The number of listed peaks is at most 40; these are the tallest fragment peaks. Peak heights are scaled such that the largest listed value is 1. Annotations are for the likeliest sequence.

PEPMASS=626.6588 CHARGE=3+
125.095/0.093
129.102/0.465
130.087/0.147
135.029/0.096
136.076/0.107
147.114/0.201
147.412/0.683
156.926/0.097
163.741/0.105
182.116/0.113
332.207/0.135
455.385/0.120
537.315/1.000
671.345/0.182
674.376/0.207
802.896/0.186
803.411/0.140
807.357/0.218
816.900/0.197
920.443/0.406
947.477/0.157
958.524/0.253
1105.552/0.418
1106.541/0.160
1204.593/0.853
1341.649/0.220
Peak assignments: 147.114 [y1], 537.315 [y5], 674.376 [y6], 958.524 [y9], 807.357 [b7], 920.443 [b8], 1204.593 [b11], 1341.649 [b12], 816.900 [b15 2+], 129.102 [y1-H2O], 130.087 [y1-NH3], 136.076 [Y immonium]
Interpretation: YGDRDISINAVHPGHVK, 90%
Modifications: none
Formula: C82H128N26O25
Mass error: +0.1 ppm
Bond coverage: 6 of 16
Protein match: Carbonyl reductase [NADPH] 3-like (LOC113494468, A0A7E5VJZ7)
Residues: 235-251
Species: Trichoplusia ni
Neutral mass: 1876.955 Da
Order taken from the database: Y1-S7, N9-V11, P13-H15

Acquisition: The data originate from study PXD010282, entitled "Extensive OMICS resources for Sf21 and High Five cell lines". Species in the dataset: Spodoptera frugiperda and Trichoplusia ni. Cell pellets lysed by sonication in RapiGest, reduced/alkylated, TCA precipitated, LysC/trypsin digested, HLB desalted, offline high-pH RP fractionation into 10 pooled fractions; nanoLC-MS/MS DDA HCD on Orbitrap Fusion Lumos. Experimental condition: strain: High Five; material: cells; extract: tryptic peptides, high pH reversed-phase prefractionated; method: MaxQuant Andromeda peak list, HCD FTMS. The protease here was trypsin. The peak lists were processed by MaxQuant, which moves fragments of known charge to their 1+ m/z.